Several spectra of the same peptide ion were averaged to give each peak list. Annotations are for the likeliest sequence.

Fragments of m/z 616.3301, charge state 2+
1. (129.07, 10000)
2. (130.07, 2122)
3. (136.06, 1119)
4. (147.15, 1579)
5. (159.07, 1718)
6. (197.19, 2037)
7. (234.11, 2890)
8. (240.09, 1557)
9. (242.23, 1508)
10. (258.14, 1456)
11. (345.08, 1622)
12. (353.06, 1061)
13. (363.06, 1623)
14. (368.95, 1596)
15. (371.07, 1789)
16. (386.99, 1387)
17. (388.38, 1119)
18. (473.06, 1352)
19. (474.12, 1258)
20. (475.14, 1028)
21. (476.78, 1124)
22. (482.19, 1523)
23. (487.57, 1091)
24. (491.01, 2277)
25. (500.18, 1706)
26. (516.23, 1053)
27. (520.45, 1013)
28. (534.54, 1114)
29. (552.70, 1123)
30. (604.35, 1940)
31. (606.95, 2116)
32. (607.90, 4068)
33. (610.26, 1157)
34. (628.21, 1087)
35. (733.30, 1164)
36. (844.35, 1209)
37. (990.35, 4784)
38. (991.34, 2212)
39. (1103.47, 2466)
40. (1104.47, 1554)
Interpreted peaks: y1-H2O (129.07), y1 (147.15), y2 (234.11), b2 (242.23), y3-H2O (345.08), b3-H2O (353.06), y3 (363.06), b3 (371.07), y4-H2O (473.06), b4-NH3 (482.19), y4 (491.01), y5 (604.35), b5-H2O (610.26), b5 (628.21), y6 (733.30), y7-NH3 (844.35), y8 (990.35), y8 M+1 (991.34), y9 (1103.47), y9 M+1 (1104.47)
Ranked matches:
  KIEQELQESK, probability 0.99
Modified residues: none
Elemental formula: C52H90N14O20
Calculated mass: 1230.6456 Da
Share of listed intensity explained: 59%
Order taken from the database: none

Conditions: The sample originates from Zea mays. The peptide ions were fragmented by HCD. Fragment tolerance: 0.5 m/z.